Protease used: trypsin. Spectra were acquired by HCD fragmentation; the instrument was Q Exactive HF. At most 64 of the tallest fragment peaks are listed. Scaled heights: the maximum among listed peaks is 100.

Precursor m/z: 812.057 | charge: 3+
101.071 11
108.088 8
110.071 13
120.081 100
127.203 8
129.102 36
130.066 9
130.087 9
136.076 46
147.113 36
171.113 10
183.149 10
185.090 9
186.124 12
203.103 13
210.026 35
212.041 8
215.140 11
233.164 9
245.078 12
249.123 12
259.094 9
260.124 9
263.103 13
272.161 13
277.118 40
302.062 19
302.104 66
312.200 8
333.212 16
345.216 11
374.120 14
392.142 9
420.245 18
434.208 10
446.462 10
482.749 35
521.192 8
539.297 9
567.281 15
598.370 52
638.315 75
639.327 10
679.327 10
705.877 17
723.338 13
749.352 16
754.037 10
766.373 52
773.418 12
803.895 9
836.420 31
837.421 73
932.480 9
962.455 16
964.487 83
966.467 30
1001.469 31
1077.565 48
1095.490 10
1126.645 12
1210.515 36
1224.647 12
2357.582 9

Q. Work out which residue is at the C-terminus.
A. K = lysine.

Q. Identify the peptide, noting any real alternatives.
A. ASGEGAHILQIFDEEAQAM(ox)SSVK
Posterior probability: 0.99

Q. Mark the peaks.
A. immonium F 120.081 | b10 964.487 | y6 638.315 | y8 837.421 | y7 766.373 | b11 1077.565 | y1 147.113 | y1-H2O 129.102 | y11 1210.515 | b10(2+) 482.749 | b9 836.420 | y9 966.467 | y4 420.245 | y3 333.212 | y7-NH3 749.352 | y5 567.281 | int. DEE 374.120 | b8 723.338 | int. FD 263.103 | immonium H 110.071 | y8-CH4SO 773.418 | b12 1224.647 | int. DE 245.078 | immonium Q 101.071 | y10 1095.490 | y1-NH3 130.087 | b11(2+) 539.297 | int. FDE 392.142 | int. EE 259.094

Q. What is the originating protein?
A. Membrin-11 (MEMB11, Q9SJL6), residues 122 to 144; it is shared, with other genes numbering 1.

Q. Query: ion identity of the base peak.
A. Identity of m/z 120.081: immonium F - the immonium ion of phenylalanine.